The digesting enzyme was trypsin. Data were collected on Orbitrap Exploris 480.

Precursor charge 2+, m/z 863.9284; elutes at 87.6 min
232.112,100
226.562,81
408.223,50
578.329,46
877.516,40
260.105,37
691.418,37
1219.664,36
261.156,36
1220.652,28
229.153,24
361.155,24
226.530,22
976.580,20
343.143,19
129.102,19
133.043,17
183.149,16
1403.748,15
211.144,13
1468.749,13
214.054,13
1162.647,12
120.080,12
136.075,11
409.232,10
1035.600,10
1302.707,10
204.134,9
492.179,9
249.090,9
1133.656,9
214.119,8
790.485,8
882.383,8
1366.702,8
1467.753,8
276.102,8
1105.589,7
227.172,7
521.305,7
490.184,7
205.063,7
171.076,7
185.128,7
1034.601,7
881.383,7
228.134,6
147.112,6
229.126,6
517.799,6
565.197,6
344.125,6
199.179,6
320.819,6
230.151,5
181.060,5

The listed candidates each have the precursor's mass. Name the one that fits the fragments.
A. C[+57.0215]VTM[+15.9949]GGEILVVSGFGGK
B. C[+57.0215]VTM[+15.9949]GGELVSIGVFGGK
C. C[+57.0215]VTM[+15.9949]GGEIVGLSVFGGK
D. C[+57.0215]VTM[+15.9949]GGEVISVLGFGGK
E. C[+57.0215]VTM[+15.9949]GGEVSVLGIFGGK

Answer: E

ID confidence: very strong
Fragment assignments: 147.112 -> y1; 204.134 -> y2; 261.156 -> y3; 408.223 -> y4; 521.305 -> y5; 578.329 -> y6; 691.418 -> y7; 790.485 -> y8; 877.516 -> y9; 976.580 -> y10; 1162.647 -> y12; 1219.664 -> y13; 1366.702 -> y14; 1467.753 -> y15; 260.105 -> b2; 361.155 -> b3; 129.102 -> y1-H2O; 1302.707 -> y14-CH4SO; 1403.748 -> y15-CH4SO; 343.143 -> b3-H2O; 490.184 -> b4-H2O; 133.043 -> a1; 232.112 -> a2; 205.063 -> int M[+15.9949]G; 249.090 -> int TM[+15.9949]; 120.080 -> F immonium; 1468.749 -> y15 isotope